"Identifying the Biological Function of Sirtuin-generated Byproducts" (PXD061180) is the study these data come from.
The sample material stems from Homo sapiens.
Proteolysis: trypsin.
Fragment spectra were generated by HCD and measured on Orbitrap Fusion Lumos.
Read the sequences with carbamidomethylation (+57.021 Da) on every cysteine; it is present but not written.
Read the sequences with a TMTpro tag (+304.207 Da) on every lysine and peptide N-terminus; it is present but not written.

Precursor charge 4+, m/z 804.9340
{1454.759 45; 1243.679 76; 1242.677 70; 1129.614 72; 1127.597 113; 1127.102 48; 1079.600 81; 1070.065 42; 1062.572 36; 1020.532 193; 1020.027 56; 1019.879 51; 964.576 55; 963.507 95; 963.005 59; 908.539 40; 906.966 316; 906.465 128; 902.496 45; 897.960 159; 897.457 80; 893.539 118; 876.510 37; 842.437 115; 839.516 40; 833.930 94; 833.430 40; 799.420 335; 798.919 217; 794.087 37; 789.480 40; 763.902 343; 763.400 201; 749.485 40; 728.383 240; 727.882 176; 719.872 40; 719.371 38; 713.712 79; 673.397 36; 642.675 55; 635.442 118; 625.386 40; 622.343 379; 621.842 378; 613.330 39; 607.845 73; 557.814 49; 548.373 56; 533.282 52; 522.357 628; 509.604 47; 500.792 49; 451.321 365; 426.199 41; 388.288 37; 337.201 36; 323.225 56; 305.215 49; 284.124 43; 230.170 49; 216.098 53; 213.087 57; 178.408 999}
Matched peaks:
213.09 int. PD
216.10 int. SQ
284.12 int. PDA
305.22 whole tag
337.20 b3++
451.32 y1
500.79 b6++
522.36 y2
557.81 b7++
613.33 b8-NH3++
621.84 b8++
622.34 b8++ iso1
635.44 y3
673.40 b3
719.37 b10-NH3++
719.87 b10-NH3++ iso1
727.88 b10++
728.38 b10++ iso1
749.49 y4
763.40 b11++
763.90 b11++ iso1
789.48 y5-NH3
798.92 b12++
799.42 b12++ iso1
833.43 b13-H2O++
833.93 b13-NH3++
842.44 b13++
876.51 y6-NH3
893.54 y6
897.46 b14-H2O++
897.96 b14-NH3++
906.47 b14++
963.01 b15++
963.51 b15++ iso1
964.58 y7
1020.03 b16++
1062.57 y8-NH3
1079.60 y8
1242.68 b8
1243.68 b8 iso1
1454.76 b10
Match: RPDVVENQPDAASQLNVDASGNLAK - high
Modified residues: only the fixed ones
Theoretical neutral mass: 3215.7032 Da
Bond coverage: 18 of 24
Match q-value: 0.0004
Precursor neutral mass: 3215.707 Da
Order taken from the database: R1-D3, V4-E6, P9-D10, S20-G21